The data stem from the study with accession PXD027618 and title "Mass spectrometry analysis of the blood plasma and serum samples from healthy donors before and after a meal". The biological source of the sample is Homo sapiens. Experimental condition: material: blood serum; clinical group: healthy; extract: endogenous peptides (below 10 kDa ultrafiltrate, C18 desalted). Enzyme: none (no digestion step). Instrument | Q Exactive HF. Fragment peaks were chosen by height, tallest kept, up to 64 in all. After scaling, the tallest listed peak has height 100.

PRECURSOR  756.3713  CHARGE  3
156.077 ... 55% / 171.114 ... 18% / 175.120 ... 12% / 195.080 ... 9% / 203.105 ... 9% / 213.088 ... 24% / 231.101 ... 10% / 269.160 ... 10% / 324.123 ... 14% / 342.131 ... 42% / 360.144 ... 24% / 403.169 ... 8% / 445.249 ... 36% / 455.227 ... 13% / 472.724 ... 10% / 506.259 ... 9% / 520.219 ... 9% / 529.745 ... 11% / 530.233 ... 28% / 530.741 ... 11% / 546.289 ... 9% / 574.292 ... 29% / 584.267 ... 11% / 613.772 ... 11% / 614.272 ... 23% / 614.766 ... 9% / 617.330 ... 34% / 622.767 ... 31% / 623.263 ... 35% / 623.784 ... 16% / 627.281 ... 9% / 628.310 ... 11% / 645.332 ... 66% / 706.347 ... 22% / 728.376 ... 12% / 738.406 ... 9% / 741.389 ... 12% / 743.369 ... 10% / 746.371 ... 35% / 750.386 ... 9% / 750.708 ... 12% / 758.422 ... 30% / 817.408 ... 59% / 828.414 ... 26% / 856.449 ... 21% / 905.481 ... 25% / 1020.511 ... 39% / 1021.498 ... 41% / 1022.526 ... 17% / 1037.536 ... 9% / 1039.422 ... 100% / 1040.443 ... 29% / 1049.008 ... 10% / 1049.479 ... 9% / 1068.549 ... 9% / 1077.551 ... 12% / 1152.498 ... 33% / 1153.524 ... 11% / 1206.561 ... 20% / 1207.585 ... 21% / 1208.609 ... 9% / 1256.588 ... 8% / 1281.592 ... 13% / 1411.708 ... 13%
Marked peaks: y1 = 156.077, b2 = 171.114, y2 = 269.160, y5 = 628.310, y12^2+ = 706.347, y6 = 741.389, b7 = 743.369, p-18^3+ = 750.386, p-17^3+ = 750.708, y7 = 828.414, b8 = 856.449, y18^2+ = 1049.008, b10 = 1068.549, y12 = 1411.708
Top candidate: AVEGKEELPDENKSLEETLH
Confidence: probable, 90%
PTMs: none
Formula: C96H155N25O38
Calculated mass: 2266.0965 Da
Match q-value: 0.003
Protein: Caveolae-associated protein 2 (CAVIN2, O95810)
Protein positions: 179-198
Protein's organism: Homo sapiens